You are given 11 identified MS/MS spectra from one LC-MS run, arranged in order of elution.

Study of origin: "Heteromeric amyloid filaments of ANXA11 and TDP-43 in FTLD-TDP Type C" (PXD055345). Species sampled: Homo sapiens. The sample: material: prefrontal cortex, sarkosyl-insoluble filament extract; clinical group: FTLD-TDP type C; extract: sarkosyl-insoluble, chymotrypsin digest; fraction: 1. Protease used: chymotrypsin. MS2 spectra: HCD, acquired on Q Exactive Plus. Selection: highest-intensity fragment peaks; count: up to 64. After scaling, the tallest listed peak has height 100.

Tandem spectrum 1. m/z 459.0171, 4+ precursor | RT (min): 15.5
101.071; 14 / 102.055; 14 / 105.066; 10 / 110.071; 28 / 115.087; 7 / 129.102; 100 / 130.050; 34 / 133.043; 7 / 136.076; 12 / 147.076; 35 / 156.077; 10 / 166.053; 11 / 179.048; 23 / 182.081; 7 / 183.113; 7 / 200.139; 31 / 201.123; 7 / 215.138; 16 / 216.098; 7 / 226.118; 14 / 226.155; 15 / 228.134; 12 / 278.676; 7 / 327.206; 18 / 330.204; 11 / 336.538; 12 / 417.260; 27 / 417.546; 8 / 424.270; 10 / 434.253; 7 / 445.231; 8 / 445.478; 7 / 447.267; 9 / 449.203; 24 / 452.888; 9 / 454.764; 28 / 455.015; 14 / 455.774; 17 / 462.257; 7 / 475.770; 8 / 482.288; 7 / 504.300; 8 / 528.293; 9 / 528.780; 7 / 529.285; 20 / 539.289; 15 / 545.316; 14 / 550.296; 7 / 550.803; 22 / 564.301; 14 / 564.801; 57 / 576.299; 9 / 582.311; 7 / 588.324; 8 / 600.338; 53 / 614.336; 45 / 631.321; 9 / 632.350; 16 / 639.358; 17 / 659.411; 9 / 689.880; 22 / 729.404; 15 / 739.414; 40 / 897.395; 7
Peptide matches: {"KNIVTPRTPPPSQGKGR": "99%"}
PTMs: none | Formula: C79H137N27O23 | Calculated monoisotopic mass: 1832.0381 Da | Cleavage: one end was not made by the enzyme
Peaks accounted for: 101.071 imm. Q, 226.118 b2-NH3, 278.676 b5++, 327.206 b6++, 336.538 b9+++, 417.260 y4, 447.267 b8-NH3++, 454.764 precursor-NH3++++, 455.015 precursor-NH3++++ iso1, 455.774 b8++, 462.257 y9++, 504.300 b9++, 528.293 y5-NH3, 545.316 y5, 582.311 y11-NH3++, 614.336 y6-H2O, 632.350 y6, 639.358 y12++, 689.880 y13++, 729.404 y7, 739.414 y14++

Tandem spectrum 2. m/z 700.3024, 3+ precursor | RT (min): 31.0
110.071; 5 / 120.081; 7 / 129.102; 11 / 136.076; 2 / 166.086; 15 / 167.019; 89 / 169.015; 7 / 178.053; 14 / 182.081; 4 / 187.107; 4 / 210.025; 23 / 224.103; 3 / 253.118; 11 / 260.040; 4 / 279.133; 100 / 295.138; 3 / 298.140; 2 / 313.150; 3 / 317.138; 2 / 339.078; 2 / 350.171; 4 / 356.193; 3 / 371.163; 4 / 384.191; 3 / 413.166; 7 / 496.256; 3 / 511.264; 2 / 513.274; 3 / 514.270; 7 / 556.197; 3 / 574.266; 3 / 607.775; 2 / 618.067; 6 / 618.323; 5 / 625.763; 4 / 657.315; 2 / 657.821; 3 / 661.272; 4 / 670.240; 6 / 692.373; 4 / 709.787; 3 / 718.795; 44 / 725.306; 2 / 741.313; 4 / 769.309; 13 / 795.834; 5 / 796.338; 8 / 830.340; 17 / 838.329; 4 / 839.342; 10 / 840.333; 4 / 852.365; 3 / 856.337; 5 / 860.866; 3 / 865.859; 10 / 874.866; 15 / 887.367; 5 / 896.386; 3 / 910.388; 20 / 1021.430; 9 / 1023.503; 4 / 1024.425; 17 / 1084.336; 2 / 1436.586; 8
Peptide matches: {"C[Carbamidomethyl]RPESQEHPEADPGSAAPY at M+1": "99%"}
PTMs: carbamidomethylation on C1 | Formula: C87H128N26O33S | Calculated monoisotopic mass: 2096.8858 Da
Peaks accounted for: 110.071 imm. H, 136.076 imm. Y, 182.081 y1, 279.133 y2, 298.140 PEA internal, 313.150 PGSA internal, 317.138 b2, 350.171 y3, 413.166 PEAD internal, 625.763 b10++, 709.787 b12-H2O++, 718.795 b12++, 795.834 b14++, 796.338 b14++ iso1, 830.340 b15-H2O++, 839.342 b15++, 865.859 b16-H2O++, 874.866 b16++, 887.367 b7, 910.388 b17++, 1024.425 b8, 1436.586 b12

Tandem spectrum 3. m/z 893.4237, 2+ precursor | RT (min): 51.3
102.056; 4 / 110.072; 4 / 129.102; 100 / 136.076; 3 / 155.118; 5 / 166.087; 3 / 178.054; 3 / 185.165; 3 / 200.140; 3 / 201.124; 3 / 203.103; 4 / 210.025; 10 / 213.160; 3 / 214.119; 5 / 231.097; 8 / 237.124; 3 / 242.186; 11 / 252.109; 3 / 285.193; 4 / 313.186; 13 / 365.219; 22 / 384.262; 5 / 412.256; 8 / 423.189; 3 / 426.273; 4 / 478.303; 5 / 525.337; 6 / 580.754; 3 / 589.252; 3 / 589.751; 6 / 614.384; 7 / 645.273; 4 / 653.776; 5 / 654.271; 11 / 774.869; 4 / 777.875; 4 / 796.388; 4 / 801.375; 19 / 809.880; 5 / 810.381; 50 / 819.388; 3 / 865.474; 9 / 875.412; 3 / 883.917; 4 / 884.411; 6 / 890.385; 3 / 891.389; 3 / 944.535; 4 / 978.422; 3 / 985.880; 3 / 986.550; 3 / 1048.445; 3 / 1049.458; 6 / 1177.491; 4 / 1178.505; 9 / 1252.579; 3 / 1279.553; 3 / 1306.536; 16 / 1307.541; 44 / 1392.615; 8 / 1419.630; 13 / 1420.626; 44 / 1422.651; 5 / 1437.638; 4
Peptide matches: {"TESEDRTASAEEIKAF at M+2": "99%"}
PTMs: none | Formula: C74H118N20O31 | Calculated monoisotopic mass: 1782.8272 Da
Peaks accounted for: 102.056 imm. E, 166.087 y1, 203.103 a2, 231.097 b2, 237.124 y2, 365.219 y3, 478.303 y4, 589.252 b11++, 589.751 b11++ iso1, 653.776 b12++, 801.375 b15-NH3++, 809.880 b15++, 810.381 b15++ iso1, 883.917 precursor-NH3++, 884.411 precursor-NH3++ iso1, 890.385 b8, 891.389 b8 iso1, 1048.445 b10, 1177.491 b11, 1178.505 b11 iso1, 1306.536 b12, 1307.541 b12 iso1, 1419.630 b13, 1420.626 b13 iso1

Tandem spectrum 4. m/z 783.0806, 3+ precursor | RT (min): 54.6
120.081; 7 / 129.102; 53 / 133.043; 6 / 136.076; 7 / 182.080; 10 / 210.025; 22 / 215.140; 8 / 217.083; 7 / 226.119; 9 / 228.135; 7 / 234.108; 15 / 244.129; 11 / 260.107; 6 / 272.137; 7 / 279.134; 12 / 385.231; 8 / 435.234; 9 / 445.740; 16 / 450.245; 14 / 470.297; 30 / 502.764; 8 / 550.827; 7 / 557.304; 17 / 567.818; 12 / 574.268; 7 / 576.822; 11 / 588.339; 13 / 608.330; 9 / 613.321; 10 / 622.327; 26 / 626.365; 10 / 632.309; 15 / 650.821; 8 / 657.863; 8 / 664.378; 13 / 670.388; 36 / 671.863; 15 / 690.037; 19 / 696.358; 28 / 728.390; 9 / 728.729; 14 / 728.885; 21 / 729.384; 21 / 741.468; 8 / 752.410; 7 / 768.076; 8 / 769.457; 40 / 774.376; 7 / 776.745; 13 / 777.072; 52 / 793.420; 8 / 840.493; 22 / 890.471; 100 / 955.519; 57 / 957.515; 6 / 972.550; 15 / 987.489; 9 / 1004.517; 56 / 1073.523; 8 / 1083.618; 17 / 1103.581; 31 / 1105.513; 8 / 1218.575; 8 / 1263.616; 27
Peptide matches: {"RDIATIVADKC[Carbamidomethyl]VNPETKRPY at M+1": "99%"}
PTMs: carbamidomethylation on C11 | Formula: C101H168N30O32S | Calculated monoisotopic mass: 2345.2162 Da
Peaks accounted for: 133.043 imm. C(cam), 136.076 imm. Y, 182.080 y1, 215.140 TI internal, 244.129 DK internal, 260.107 C[Carbamidomethyl]V internal, 272.137 b2, 279.134 y2, 385.231 b7++, 435.234 y3, 445.740 y7++, 502.764 y8++, 557.304 b5, 613.321 b11-H2O++, 622.327 b11++, 632.309 y10++, 664.378 y5, 670.388 b6, 671.863 b12++, 696.358 y11++, 728.885 b13++, 729.384 b13++ iso1, 769.457 b7, 776.745 precursor-H2O+++, 777.072 precursor-NH3+++, 793.420 y6, 840.493 b8, 890.471 y7, 955.519 b9, 987.489 y8-NH3, 1004.517 y8, 1083.618 b10, 1103.581 y9, 1263.616 y10

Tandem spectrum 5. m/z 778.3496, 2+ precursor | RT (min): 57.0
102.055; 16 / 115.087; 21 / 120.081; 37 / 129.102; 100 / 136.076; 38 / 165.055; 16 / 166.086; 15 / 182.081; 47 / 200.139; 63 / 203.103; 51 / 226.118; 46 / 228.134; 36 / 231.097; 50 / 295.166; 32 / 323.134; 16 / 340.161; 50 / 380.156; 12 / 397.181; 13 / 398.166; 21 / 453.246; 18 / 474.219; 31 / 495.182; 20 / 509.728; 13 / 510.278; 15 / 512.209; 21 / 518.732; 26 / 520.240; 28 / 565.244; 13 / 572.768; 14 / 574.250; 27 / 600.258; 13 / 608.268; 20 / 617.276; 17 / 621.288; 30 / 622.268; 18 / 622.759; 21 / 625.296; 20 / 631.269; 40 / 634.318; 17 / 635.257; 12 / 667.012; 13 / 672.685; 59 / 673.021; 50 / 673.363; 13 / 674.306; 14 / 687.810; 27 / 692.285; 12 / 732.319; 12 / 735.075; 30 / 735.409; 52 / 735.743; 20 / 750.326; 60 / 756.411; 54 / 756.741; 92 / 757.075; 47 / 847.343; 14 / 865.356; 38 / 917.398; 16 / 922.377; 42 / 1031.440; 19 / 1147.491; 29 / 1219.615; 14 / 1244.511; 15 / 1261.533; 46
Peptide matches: {"TEKDFEN[Deamidated]GPQNIY": "99%"}
PTMs: deamidation on N7 | Formula: C68H98N16O26 | Calculated monoisotopic mass: 1554.6838 Da
Peaks accounted for: 102.055 imm. E, 120.081 imm. F, 136.076 imm. Y, 182.081 y1, 200.139 NI-CO internal, 203.103 a2, 226.118 PQ internal, 228.134 NI internal, 231.097 b2, 295.166 y2, 340.161 PQN internal, 397.181 GPQN internal, 398.166 N[Deamidated]GPQ internal, 453.246 PQNI internal, 474.219 b4, 520.240 y4-NH3, 565.244 b10-H2O++, 574.250 b10++, 621.288 b5, 622.268 b11-H2O++, 622.759 b11-NH3++, 631.269 b11++, 634.318 y5, 687.810 b12++, 732.319 b6-H2O, 750.326 b6, 847.343 b7-H2O, 865.356 b7, 917.398 y8-H2O, 922.377 b8, 1147.491 b10, 1244.511 b11-NH3, 1261.533 b11

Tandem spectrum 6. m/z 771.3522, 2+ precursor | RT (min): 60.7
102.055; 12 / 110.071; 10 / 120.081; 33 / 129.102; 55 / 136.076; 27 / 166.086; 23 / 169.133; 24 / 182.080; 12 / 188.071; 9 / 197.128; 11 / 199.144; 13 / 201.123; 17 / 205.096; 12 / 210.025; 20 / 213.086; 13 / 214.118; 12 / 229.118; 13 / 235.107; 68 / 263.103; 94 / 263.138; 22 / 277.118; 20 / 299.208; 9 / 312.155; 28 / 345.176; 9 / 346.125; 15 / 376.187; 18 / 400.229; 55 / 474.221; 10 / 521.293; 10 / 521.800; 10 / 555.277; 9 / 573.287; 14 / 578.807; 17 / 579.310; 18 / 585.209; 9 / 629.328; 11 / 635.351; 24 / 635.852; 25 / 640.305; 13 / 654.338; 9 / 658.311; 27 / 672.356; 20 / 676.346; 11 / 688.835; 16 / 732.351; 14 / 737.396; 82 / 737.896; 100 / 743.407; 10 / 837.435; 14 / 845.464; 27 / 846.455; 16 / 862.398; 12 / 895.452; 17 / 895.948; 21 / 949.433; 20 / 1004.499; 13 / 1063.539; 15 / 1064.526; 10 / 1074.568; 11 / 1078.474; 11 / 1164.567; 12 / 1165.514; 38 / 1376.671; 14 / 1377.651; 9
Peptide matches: {"DFLSESGESHAKSF at M+1": "99%"}
PTMs: none | Formula: C67H97N17O25 | Calculated monoisotopic mass: 1539.6842 Da
Peaks accounted for: 102.055 imm. E, 110.071 imm. H, 120.081 imm. F, 166.086 y1, 235.107 a2, 263.103 b2, 376.187 b3, 676.346 y6, 862.398 y8, 949.433 y9, 1078.474 y10, 1165.514 y11

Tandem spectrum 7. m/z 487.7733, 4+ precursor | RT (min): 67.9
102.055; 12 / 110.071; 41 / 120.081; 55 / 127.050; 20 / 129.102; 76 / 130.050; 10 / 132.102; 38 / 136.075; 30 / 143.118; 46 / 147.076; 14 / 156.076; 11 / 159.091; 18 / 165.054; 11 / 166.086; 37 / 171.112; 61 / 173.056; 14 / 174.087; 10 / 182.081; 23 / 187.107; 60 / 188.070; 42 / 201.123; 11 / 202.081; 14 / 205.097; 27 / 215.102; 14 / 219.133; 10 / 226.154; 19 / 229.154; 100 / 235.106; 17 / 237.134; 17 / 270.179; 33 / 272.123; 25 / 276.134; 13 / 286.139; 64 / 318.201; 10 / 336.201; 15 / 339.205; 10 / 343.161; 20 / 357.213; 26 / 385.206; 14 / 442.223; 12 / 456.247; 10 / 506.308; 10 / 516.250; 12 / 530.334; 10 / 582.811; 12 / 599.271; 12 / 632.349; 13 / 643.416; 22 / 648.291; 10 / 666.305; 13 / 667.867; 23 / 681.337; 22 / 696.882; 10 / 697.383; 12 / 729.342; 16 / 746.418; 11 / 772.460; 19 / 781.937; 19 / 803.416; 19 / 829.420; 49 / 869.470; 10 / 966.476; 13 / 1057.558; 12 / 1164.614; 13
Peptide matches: {"LGDVAVVVHPGKKEMGTPL at M+1": "90%"}
PTMs: none | Formula: C87H147N23O25S | Calculated monoisotopic mass: 1946.0659 Da
Peaks accounted for: 102.055 imm. E, 110.071 imm. H, 132.102 y1, 143.118 a2, 171.112 b2, 229.154 y2, 270.179 VAV internal, 272.123 GDV internal, 286.139 b3, 336.201 VVH internal, 343.161 GDVA internal, 357.213 a4, 385.206 b4, 456.247 b5, 696.882 y13++, 697.383 y13++ iso1, 746.418 y14++, 781.937 y15++, 1057.558 y10

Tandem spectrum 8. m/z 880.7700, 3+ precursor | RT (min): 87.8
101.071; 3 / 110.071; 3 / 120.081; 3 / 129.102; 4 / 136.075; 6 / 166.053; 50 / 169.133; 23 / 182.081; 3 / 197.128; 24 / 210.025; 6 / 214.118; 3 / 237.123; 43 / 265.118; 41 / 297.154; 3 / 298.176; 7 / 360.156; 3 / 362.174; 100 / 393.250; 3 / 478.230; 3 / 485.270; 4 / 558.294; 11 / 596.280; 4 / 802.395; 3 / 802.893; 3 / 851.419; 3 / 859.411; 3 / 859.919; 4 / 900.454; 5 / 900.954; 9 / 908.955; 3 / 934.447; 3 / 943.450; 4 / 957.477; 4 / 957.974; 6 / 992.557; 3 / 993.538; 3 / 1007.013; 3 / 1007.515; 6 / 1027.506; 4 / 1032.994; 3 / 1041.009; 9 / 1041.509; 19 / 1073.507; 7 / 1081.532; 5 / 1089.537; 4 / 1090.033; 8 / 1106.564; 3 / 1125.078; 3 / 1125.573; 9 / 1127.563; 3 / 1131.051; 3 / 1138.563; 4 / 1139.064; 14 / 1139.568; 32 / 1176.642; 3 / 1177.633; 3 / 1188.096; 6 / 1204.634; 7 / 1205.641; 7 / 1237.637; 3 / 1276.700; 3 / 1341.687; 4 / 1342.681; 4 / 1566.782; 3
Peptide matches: {"TYVNPDFVHPDARSPTSPVPVPVM[Oxidation] at M+2": "85%"}
PTMs: oxidation on M24 | Formula: C119H180N30O36S | Calculated monoisotopic mass: 2637.2897 Da
Peaks accounted for: 110.071 imm. H, 120.081 imm. F, 136.075 imm. Y, 166.053 y1, 169.133 PV-CO internal, 197.128 PV internal, 214.118 VN internal, 237.123 a2, 265.118 b2, 298.176 y3-CH4SO, 360.156 PDF internal, 362.174 y3, 393.250 PVPV internal, 478.230 b4, 558.294 y5, 596.280 PDFVH internal, 1041.009 b19++, 1041.509 b19++ iso1, 1073.507 b9, 1089.537 b20++, 1090.033 b20++ iso1, 1139.064 b21++, 1139.568 b21++ iso1

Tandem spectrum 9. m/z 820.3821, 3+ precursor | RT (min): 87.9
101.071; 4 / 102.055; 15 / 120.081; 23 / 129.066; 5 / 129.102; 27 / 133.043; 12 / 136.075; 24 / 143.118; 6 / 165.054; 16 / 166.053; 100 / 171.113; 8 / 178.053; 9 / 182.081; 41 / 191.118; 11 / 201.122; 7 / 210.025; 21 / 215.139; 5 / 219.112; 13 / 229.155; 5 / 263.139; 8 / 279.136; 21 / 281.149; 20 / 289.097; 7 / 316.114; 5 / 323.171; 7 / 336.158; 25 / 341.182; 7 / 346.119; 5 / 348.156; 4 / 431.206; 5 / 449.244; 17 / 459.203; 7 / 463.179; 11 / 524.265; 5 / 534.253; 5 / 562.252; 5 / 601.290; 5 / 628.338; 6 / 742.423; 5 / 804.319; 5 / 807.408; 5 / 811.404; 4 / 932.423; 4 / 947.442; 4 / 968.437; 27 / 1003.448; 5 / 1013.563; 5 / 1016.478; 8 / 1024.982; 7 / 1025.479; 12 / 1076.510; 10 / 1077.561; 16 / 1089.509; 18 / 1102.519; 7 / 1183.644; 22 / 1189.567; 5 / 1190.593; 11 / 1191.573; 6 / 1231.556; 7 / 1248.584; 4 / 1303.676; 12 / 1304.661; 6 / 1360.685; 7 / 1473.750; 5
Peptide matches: {"GAC[Carbamidomethyl]GLSEEKAVEKFGEENIEVY at M+1": "98%"}
PTMs: carbamidomethylation on C3 | Formula: C106H164N26O39S | Calculated monoisotopic mass: 2457.1370 Da
Peaks accounted for: 101.071 a2, 102.055 imm. E, 120.081 imm. F, 129.066 b2, 133.043 imm. C(cam), 136.075 imm. Y, 182.081 y1, 263.139 y2-H2O, 281.149 y2, 289.097 b3, 316.114 GEE internal, 346.119 b4, 431.206 a5, 459.203 b5, 463.179 FGEE internal, 804.319 b8, 932.423 b9, 968.437 b18++, 1003.448 b10, 1016.478 b19-NH3++, 1024.982 b19++, 1025.479 b19++ iso1, 1076.510 y19-H2O++, 1089.509 b20++, 1102.519 b11, 1231.556 b12

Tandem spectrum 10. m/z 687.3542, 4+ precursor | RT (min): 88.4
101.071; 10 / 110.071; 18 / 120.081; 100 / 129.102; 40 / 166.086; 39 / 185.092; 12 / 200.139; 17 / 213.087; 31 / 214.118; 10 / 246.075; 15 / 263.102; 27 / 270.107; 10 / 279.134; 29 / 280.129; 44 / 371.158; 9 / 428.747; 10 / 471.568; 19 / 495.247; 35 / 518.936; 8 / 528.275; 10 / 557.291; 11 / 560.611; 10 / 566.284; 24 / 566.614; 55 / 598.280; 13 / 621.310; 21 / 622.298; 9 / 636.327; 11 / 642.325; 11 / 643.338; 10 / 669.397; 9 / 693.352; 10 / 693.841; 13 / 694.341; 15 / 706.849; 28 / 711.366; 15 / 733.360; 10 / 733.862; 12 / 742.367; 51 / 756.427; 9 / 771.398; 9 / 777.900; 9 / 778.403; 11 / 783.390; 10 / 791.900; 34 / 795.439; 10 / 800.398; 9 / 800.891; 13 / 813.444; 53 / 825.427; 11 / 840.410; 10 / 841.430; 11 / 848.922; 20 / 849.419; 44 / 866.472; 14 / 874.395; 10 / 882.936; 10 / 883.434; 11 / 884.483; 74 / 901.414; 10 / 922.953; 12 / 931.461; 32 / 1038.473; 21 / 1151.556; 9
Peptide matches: {"AKLLQDSGAPDGTLNIIHGQHEAVNF at M+1": "90%"}
PTMs: none | Formula: C120H189N35O39 | Calculated monoisotopic mass: 2744.3882 Da
Peaks accounted for: 101.071 imm. Q, 110.071 imm. H, 120.081 imm. F, 166.086 y1, 185.092 PD-CO internal, 200.139 b2, 213.087 PD internal, 214.118 VN internal, 263.102 y2-NH3, 270.107 PDG internal, 280.129 y2, 371.158 PDGT internal, 598.280 PDGTLN internal, 621.310 y17+++, 669.397 b6, 756.427 b7, 795.439 b8-H2O, 813.444 b8, 825.427 y15++, 849.419 y24+++, 866.472 b9-H2O, 882.936 y16++, 883.434 y16++ iso1, 884.483 b9, 901.414 y8, 922.953 y17-NH3++, 931.461 y17++, 1038.473 y9, 1151.556 y10

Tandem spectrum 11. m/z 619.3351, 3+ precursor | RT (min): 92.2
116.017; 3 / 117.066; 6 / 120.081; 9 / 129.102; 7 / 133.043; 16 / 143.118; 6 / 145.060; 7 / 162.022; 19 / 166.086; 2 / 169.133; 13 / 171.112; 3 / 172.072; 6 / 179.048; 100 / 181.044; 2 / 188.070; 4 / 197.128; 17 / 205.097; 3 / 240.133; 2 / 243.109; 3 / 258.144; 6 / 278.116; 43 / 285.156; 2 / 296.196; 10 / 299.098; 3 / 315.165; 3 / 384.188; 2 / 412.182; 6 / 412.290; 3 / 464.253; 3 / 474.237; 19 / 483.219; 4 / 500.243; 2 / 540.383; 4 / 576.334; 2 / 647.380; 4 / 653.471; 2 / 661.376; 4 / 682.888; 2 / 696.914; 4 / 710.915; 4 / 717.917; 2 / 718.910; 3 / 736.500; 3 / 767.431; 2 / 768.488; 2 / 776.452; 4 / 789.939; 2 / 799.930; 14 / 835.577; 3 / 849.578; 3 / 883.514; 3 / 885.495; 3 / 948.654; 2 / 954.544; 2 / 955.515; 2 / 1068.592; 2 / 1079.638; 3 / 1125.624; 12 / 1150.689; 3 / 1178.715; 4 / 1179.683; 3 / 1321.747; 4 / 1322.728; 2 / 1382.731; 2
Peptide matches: {"SGIGNADDLKKLGIPVVC[Carbamidomethyl]": "90%"}
PTMs: carbamidomethylation on C18 | Formula: C80H138N22O26S | Calculated monoisotopic mass: 1854.9873 Da | Cleavage: one end was not made by the enzyme
Peaks accounted for: 117.066 a2, 133.043 imm. C(cam), 143.118 GI-CO internal, 145.060 b2, 169.133 PV-CO internal, 171.112 GI internal, 172.072 GN internal, 179.048 y1, 197.128 PV internal, 240.133 b3-H2O, 243.109 GNA internal, 258.144 b3, 278.116 y2, 285.156 IGN internal, 296.196 PVV internal, 315.165 b4, 412.182 b5-NH3, 412.290 KLGI internal, 474.237 y4, 483.219 b6-NH3, 500.243 b6, 789.939 b16++, 799.930 y15++